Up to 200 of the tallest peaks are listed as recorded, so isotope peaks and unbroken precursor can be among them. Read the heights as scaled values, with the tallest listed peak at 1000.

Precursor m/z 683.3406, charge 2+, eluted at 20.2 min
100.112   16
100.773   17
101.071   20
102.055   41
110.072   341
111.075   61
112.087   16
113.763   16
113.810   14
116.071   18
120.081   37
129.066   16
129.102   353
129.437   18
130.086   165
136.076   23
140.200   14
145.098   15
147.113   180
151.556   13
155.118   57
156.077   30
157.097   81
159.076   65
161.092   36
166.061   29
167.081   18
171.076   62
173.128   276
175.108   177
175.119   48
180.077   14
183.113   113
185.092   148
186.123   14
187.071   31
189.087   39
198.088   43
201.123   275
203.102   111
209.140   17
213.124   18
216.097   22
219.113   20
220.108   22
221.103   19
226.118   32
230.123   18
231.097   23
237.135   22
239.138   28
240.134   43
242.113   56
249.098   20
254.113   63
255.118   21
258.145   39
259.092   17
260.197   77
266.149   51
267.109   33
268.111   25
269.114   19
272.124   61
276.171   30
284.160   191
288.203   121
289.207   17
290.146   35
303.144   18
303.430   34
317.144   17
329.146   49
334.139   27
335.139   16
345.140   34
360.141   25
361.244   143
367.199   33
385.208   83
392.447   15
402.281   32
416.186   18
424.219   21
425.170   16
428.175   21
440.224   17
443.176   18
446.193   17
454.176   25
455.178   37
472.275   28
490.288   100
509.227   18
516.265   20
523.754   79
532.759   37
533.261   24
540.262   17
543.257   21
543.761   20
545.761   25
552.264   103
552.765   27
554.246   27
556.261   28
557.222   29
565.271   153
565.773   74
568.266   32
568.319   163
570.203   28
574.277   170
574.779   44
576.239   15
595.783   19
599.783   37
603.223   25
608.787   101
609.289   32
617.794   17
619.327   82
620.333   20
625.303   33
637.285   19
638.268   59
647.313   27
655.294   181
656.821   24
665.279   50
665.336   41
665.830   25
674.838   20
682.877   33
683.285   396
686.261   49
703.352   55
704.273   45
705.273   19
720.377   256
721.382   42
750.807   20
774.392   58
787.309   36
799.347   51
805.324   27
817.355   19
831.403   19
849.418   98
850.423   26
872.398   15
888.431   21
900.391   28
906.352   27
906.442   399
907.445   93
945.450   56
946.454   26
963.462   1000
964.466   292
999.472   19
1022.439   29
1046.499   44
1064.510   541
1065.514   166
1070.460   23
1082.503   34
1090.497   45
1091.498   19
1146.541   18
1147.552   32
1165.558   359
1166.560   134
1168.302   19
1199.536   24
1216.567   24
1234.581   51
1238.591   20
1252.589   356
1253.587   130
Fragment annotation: 147.113 y1 +K; 260.197 y2 +L; 361.244 y3 +T; 490.288 y4 +E; 619.327 y5 +E; 720.377 y6 +T; 849.418 y7 +E; 906.442 y8 +G; 963.462 y9 +G; 1064.510 y10 +T; 532.759 y10^2; 1165.558 y11 +T; 1252.589 y12 +S; 201.123 b2 +IS; 129.102 y1-H2O; 130.086 y1-NH3; 472.275 y4-H2O; 703.352 y6-NH3; 831.403 y7-H2O; 888.431 y8-H2O; 945.450 y9-H2O; 1046.499 y10-H2O; 523.754 y10-H2O^2; 1147.552 y11-H2O; 574.277 y11-H2O^2; 1234.581 y12-H2O; 617.794 y12-H2O^2; 183.113 b2-H2O; 284.160 b3-H2O; 385.208 b4-H2O; 173.128 a2; 159.076 int. TG; 161.092 int. ST-CO; 171.076 int. ST-H2O; 175.108 int. TT-CO; 185.092 int. TT-H2O; 187.071 int. GE; 189.087 int. ST; 198.088 int. TGG-H2O; 203.102 int. TT; 216.097 int. TGG; 231.097 int. ET; 259.092 int. EE; 317.144 int. TTGG; 345.140 int. TGGE; 360.141 int. ETE; 102.055 imm. E; 533.261 y10^2 iso1; 574.779 y11-H2O^2 iso1; 620.333 y5 iso1; 721.382 y6 iso1; 850.423 y7 iso1; 907.445 y8 iso1; 946.454 y9-H2O iso1; 964.466 y9 iso1; 1065.514 y10 iso1; 1166.560 y11 iso1; 1253.587 y12 iso1
Proposed sequence: ISTTGGETEETLK, probability 99%
Calculated monoisotopic mass: 1364.6671 Da
Precursor error: -0.3 ppm
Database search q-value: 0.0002
Stretches of unproven order: none

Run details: Digestion protease: trypsin. The instrument in this experiment was Q Exactive HF-X.